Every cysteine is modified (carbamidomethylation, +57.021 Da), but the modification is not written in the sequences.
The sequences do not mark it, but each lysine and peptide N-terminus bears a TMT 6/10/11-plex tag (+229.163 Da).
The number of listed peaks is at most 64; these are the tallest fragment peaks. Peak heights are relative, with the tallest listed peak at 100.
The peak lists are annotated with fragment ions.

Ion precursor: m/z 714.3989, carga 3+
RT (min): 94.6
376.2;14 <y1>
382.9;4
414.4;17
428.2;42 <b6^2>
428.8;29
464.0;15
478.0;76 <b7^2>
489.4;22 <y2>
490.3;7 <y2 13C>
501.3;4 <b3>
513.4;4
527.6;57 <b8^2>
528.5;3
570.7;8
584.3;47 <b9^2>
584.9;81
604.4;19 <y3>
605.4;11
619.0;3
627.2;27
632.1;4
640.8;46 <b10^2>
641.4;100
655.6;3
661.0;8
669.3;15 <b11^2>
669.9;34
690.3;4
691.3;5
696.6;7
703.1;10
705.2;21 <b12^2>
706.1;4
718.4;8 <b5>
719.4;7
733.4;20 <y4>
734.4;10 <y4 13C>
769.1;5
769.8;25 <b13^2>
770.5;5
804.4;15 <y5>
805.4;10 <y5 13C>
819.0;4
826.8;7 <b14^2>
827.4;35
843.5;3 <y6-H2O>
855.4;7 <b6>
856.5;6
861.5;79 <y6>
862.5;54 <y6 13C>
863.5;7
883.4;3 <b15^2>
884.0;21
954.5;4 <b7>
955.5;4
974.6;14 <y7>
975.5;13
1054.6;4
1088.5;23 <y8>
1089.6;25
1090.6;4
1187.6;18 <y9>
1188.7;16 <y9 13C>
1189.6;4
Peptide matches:
1) SAIGCHVVNIGAEDLK [near certain]
Modified residues: only the fixed ones
Calculated mass: 2140.1716 Da
Explained intensity: 57%
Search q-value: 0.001
Taxon: Homo sapiens
Observed mass: 2140.175 Da

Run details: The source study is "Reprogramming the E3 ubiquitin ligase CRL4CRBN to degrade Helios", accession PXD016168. Species sampled: Homo sapiens. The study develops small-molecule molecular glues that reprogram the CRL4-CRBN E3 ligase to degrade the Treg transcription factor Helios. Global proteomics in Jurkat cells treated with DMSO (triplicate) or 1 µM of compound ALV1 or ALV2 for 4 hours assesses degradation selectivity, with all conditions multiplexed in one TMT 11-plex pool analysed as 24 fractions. Cleavage enzyme: trypsin. Spectra were acquired by CID fragmentation; the instrument was Orbitrap Fusion Lumos. Fragment tolerance: 0.5 m/z.